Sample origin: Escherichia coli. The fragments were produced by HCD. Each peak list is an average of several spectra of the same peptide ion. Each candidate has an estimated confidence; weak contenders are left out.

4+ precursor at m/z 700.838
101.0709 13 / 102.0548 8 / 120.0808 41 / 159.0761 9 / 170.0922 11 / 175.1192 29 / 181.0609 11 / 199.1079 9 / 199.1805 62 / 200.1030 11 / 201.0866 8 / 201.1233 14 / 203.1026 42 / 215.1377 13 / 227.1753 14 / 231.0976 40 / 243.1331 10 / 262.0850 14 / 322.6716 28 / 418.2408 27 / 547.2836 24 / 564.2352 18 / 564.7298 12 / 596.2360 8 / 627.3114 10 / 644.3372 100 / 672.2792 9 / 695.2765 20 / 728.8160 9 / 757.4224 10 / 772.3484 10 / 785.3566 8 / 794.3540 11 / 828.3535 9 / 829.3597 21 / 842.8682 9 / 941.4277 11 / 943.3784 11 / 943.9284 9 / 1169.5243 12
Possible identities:
* TELEGIFNDSTLLADLDSALPEGSVR with a potassium ion in place of a proton (+37.956 Da); the site is not settled - high, 90%
From protein: Formyltetrahydrofolate deformylase (purU, P37051)
Organism: Escherichia coli
Identified fragments:
175.1192  y1
418.2408  y4
547.2836  y5
644.3372  y6
322.6716  y6^2+
757.4224  y7
231.0976  b2
828.3535  b7
627.3114  y6-17
203.1026  a2
159.0761  internal-SA
199.1805  internal-LL-28
215.1377  internal-TL
227.1753  internal-LL
243.1331  internal-EL
102.0548  imm. E
120.0808  imm. F